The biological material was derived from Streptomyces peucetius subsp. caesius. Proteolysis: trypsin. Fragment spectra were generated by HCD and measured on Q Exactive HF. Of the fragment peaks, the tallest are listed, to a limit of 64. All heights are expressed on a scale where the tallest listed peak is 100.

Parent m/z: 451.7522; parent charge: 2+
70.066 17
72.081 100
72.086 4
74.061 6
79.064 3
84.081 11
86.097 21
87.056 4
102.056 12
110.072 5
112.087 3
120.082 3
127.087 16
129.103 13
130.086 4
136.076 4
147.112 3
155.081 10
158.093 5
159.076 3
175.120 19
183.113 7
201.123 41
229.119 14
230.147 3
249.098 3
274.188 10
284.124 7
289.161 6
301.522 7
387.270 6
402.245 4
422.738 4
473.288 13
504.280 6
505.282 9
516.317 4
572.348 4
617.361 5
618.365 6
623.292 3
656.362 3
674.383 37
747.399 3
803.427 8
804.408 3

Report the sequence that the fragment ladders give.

The uncharged mass of the precursor at m/z 451.7522 (2+) is 901.490 Da.

y ions: C-terminus first, starting mass water plus a proton (19.018):
y1 175.120: +156.102 = R
y2 274.188: +99.068 = V
y3 387.270: +113.082 = L/I
y4 516.317: +129.047 = E
y5 617.361: +101.044 = T
y6 674.383: +57.022 = G
y7 803.427: +129.044 = E
What is left from the last y ion to MH+: 99.07 = V

We match the spectrum to VEGTELVR, calculated mass 901.487 Da. Telling L from I takes more than these masses.

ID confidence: 0.99
Interpreted peaks: {"72.081": "imm V", "74.061": "imm T", "86.097": "imm L/I", "102.056": "imm E", "112.087": "imm R-NH3", "158.093": "y1-NH3", "159.076": "internal-GT", "175.120": "y1", "201.123": "a2", "229.119": "b2", "274.188": "y2", "387.270": "y3", "516.317": "y4", "617.361": "y5", "674.383": "y6", "803.427": "y7"}